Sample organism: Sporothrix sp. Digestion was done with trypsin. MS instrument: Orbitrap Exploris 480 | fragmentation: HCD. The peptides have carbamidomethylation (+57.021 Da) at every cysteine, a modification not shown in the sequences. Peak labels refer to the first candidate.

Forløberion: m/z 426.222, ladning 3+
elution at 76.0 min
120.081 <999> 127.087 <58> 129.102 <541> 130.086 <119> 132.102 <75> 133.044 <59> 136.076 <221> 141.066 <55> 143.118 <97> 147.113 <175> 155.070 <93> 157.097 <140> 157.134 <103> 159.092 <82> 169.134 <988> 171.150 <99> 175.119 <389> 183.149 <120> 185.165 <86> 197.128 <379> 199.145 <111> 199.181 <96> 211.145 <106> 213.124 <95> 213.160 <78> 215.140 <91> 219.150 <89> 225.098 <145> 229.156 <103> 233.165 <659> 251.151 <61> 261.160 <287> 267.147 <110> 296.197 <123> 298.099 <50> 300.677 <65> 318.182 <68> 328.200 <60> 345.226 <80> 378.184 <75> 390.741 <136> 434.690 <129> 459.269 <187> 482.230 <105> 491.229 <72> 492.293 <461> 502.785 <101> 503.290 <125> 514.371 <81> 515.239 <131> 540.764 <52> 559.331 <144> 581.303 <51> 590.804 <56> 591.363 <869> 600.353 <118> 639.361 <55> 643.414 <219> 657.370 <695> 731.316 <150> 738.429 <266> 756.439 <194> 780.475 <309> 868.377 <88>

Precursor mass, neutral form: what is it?
Using (m/z − 1.00728) × 3, the mass is 1275.644 Da.

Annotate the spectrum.
y(1)-H2O: 129.102
y(1)-NH3: 130.086
imm(C(cam)): 133.044
y(1): 147.113
a(2): 169.134
b(2): 197.128
b(3): 296.197
y(3): 378.184
y(7)^2: 434.690
y(8)-H2O^2: 482.230
y(8)^2: 491.229
y(4): 515.239
y(9)^2: 540.764
y(10)-H2O^2: 581.303
y(6): 731.316
y(7): 868.377

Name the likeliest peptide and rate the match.
1) PVVLHTDHCAK (0.99)

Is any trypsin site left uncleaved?
There are none.

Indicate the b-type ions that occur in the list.
b2 and b3.

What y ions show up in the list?
y1, y3, y4, y6, y7, y8 and y9.